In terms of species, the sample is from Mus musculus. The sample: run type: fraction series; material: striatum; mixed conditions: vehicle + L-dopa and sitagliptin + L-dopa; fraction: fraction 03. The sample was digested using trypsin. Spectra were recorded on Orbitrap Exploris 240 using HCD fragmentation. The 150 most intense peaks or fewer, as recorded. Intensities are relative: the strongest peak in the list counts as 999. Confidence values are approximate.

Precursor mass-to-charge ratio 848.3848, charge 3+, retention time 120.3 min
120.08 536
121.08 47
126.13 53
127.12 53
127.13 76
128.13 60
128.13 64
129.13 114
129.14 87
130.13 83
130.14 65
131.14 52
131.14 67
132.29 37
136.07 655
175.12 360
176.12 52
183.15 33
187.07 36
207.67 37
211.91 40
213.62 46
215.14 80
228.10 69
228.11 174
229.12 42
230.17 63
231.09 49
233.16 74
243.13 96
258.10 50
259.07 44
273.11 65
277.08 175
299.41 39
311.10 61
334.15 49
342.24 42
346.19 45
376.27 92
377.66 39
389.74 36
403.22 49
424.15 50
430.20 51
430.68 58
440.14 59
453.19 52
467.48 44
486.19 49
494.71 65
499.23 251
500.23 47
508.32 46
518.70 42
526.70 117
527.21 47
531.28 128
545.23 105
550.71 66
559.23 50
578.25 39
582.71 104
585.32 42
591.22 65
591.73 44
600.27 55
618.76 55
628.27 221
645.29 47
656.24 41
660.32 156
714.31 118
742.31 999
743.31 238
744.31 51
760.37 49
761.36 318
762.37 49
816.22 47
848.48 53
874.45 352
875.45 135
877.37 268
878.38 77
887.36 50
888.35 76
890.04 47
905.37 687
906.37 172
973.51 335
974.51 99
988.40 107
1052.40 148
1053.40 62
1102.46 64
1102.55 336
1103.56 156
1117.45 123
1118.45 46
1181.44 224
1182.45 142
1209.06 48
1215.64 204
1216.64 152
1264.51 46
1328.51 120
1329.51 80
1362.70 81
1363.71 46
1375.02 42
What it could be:
1) [TMT6plex]-N[Ammonia-loss]GDENYM[Oxidation]EFLEVLTEQLDR (moderate)
Identified fragments:
Imm-F: 120.08
Imm-F+i: 121.08
tag reporter: 126.13
tag reporter: 127.12
tag reporter: 127.13
tag reporter: 128.13
tag reporter: 128.13
tag reporter: 129.13
tag reporter: 129.14
tag reporter: 130.13
tag reporter: 130.14
tag reporter: 131.14
tag reporter: 131.14
Imm-Y: 136.07
y1: 175.12
y1+i: 176.12
LT internal: 215.14
EV internal: 229.12
cleaved tag: 230.17
TE internal: 231.09
LE internal: 243.13
EQ internal: 258.10
M[Oxidation]E-18 internal: 259.07
y2-17: 273.11
M[Oxidation]E internal: 277.08
YM[Oxidation] internal: 311.10
y3: 403.22
M[Oxidation]EF internal: 424.15
YM[Oxidation]E internal: 440.14
b3: 499.23
b3+i: 500.23
y4: 531.28
a4: 600.27
b4: 628.27
y5: 660.32
a5: 714.31
b5: 742.31
b5+i: 743.31
y6: 761.36
y6+i: 762.37
y7: 874.45
y7+i: 875.45
a6: 877.37
a6+i: 878.38
b6-18: 887.36
b6: 905.37
b6+i: 906.37
y8: 973.51
y8+i: 974.51
b7-64: 988.40
b7: 1052.40
b7+i: 1053.40
y9: 1102.55
y9+i: 1103.56
b8-64: 1117.45
b8-64+i: 1118.45
b8: 1181.44
b8+i: 1182.45
y10: 1215.64
y10+i: 1216.64
b9-64: 1264.51
b9: 1328.51
b9+i: 1329.51
y11: 1362.70
y11+i: 1363.71